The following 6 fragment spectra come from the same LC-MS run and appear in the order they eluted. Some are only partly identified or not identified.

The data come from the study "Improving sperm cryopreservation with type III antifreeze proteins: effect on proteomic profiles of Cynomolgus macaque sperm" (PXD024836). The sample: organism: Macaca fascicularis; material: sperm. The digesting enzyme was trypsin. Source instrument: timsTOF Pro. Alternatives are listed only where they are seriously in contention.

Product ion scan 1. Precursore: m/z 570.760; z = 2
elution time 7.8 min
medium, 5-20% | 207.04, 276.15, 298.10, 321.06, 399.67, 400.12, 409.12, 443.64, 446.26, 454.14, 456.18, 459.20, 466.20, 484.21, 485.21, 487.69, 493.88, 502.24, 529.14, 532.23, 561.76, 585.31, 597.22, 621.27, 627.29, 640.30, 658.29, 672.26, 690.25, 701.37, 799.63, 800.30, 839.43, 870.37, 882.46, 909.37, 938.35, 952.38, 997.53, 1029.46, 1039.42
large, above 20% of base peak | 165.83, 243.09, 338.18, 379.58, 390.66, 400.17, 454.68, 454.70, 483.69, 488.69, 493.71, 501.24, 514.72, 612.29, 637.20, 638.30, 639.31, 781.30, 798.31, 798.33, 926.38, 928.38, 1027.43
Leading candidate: LTQC[+57.0215]HYYR (0.99)
Ions assigned:
- y6, 926.38
- y5, 798.33
- y7, 1027.43
- y4, 638.30
- y3, 501.24
- y5-17, 781.30
- y2, 338.18
- y5^2, 399.67
- y3-17, 484.21
- precursor-18^2, 561.76
- y4-17, 621.27

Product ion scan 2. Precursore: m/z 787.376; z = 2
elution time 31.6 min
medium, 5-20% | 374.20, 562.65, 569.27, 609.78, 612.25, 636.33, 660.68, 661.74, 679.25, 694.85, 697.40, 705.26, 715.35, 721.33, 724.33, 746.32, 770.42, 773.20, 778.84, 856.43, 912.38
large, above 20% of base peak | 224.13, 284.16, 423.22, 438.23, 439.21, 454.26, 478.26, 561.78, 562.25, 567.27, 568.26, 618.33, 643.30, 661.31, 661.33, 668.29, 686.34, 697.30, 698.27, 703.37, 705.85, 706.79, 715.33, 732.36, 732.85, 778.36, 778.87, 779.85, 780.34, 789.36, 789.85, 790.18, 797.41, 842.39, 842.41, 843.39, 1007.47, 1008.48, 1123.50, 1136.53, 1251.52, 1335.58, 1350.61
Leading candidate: QLVD[-18.0106]EFQASGGVGER (0.30)
Ions assigned:
- b4, 438.23
- precursor-18^2, 778.36
- y11, 1136.53
- b5, 567.27
- y8, 732.36
- y10 isotope, 1008.48
- y10, 1007.47
- y9-17, 843.39
- y7, 661.33
- y7-18, 643.30
- y8-17, 715.33
- b7, 842.41
- b2-18, 224.13
- precursor-17^2, 778.87
- b6-17, 697.30

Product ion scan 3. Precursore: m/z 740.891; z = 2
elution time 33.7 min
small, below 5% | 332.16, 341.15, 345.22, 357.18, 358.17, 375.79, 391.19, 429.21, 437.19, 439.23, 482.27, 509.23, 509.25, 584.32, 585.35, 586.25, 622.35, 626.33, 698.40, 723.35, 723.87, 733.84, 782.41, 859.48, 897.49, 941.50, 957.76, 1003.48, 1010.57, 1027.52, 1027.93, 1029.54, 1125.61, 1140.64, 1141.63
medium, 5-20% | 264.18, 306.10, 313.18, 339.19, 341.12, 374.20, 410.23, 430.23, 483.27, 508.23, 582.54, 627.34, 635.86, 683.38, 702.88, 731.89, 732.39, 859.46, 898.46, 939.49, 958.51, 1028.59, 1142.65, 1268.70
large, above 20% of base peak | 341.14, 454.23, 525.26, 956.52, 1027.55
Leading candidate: DPQIAPYLTHGIR (0.99)
Ions assigned:
- y8, 956.52
- y9, 1027.55
- b5, 525.26
- b3, 341.14
- b4, 454.23
- y12^2, 683.38
- precursor-17^2, 732.39
- internal PQIA, 410.23
- b8, 898.46
- precursor-18^2, 731.89
- y8-17, 939.49
- y7^2, 430.23
- y7, 859.46
- y11, 1268.70
- b5-17, 508.23
- y3, 345.22
- y10, 1140.64
- y11-17^2, 626.33
- internal APY, 332.16
- b4-17, 437.19

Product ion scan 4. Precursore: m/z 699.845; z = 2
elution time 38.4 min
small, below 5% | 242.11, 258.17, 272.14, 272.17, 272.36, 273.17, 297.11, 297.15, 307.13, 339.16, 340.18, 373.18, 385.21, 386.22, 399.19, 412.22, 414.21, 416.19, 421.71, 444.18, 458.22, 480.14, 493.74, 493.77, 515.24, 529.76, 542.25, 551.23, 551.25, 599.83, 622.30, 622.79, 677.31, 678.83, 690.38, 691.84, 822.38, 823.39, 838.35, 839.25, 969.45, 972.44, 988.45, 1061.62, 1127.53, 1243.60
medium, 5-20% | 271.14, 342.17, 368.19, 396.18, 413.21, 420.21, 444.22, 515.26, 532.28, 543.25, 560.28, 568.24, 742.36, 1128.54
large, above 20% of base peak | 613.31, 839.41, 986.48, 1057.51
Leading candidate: GVNAAFPEGFHPR (0.99)
Ions assigned:
- y7, 839.41
- y8, 986.48
- y5, 613.31
- y9, 1057.51
- b5, 413.21
- y10, 1128.54
- y7^2, 420.21
- b4, 342.17
- b6, 560.28
- b5-17, 396.18
- internal PEGFH, 568.24
- a6, 532.28
- y6, 742.36
- b6-17, 543.25
- b3, 271.14
- a5, 385.21
- y7-17, 822.38
- y2, 272.17
- b11, 1127.53
- y8-17, 969.45
- b10-18, 972.44
- y8^2, 493.74

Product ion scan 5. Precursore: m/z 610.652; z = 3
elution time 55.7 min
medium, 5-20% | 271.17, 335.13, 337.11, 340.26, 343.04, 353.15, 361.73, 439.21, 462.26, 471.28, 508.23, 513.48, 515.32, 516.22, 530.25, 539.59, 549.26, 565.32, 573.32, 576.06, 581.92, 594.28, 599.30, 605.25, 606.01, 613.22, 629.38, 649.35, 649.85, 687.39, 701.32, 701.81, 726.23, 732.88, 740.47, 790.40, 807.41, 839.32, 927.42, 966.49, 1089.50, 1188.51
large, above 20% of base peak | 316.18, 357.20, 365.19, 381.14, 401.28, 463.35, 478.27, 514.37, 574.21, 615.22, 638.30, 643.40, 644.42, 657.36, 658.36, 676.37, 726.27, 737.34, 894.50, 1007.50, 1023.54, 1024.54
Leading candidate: NLHIPTMEN[-17.0265]GPELILR (0.75)
Ions assigned:
- y8, 894.50
- b4, 478.27
- y4, 514.37
- b6-18, 658.36
- y5, 643.40
- b3, 365.19
- y3, 401.28
- b6, 676.37
- y9 isotope, 1024.54
- internal EN[-17.0265]GP, 381.14
- y9, 1023.54
- b9-18^2, 508.23
- b11^2, 594.28
- y6-18^2, 361.73
- y2-17, 271.17
- internal PTMEN[-17.0265]G, 613.22
- b7, 807.41
- y6, 740.47

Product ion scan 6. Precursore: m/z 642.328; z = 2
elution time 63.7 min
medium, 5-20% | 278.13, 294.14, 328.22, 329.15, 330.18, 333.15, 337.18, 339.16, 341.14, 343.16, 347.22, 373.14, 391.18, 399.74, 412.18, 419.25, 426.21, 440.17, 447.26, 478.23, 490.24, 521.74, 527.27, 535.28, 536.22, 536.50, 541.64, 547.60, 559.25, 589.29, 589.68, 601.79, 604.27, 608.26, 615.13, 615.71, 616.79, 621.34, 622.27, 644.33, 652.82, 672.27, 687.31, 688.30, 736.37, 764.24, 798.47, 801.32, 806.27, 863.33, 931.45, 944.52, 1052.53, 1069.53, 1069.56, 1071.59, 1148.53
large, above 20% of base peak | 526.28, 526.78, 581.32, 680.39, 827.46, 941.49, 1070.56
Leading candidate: DVQNFVSFISK (0.99)
Ions assigned:
- y5, 581.32
- y6, 680.39
- y8, 941.49
- y7, 827.46
- y9-18^2, 526.28
- y9^2, 535.28
- y9-17, 1052.53
- b3, 343.16
- b5, 604.27
- b4-17, 440.17
- y9, 1069.56
- y3, 347.22